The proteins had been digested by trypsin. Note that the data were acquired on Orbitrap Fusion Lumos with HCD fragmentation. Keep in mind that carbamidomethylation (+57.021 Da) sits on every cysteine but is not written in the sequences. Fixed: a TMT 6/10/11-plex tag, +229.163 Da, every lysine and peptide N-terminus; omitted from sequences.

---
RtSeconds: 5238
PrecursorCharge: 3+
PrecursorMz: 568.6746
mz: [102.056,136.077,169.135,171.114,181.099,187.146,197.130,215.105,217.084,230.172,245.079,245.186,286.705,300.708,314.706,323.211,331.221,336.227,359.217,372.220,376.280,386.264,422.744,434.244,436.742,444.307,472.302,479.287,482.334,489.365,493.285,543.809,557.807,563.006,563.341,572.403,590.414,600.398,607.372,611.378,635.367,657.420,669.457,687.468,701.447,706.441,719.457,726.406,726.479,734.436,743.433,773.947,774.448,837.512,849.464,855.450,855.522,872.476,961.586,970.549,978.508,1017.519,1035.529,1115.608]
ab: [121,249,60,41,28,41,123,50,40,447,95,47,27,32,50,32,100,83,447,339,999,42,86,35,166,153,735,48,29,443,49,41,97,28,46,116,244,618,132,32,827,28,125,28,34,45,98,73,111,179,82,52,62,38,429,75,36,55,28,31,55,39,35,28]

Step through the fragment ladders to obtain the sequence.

With a charge of 3+, the precursor at m/z 568.6746 amounts to 1703.002 Da as a neutral molecule.

We read the y series from the C-terminus, starting from water plus a proton (19.018):
y1 376.280: +357.262 = K(+229.16)
y2 489.365: +113.085 = L/I
y3 590.414: +101.049 = T
y4 719.457: +129.043 = E
y6 961.586: +242.129 = perhaps E + L/I (order unknown)
Gap between the last y ion and the whole peptide (MH+): 742.42 = a gap, not read here

Here is the b series, read from the N-terminus and starting from a proton (1.007):
b 743.433: +742.426 = a gap, not read here
b 872.476: +129.043 = E

Between the cleavages of b 872.476 and y 719.457, by the precursor mass: 113.08 = L/I

That gives [gap 742.426]ELETLK; these steps do not settle the rest. I and L are not distinguished.

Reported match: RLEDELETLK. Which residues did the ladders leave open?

742.426: (tmt)-RLED, 742.418 by calculation
Calculated mass 1702.987 Da; observed 1703.002 Da.

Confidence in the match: very strong, 99%
Peaks accounted for: 102.056 imm. E, 217.084 ED-CO internal, 230.172 tag ion, 245.079 ED internal, 245.186 y2++, 286.705 y3-H2O++, 314.706 b3++, 372.220 b4++, 376.280 y1, 436.742 b5++, 482.334 b2-NH3, 489.365 y2, 493.285 b6++, 557.807 b7++, 563.006 p-NH3+++, 563.341 p-NH3+++ M+1, 572.403 y3-H2O, 590.414 y3, 611.378 b3-NH3, 701.447 y4-H2O, 719.457 y4, 726.406 b4-NH3, 743.433 b4, 855.450 b5-NH3, 872.476 b5, 961.586 y6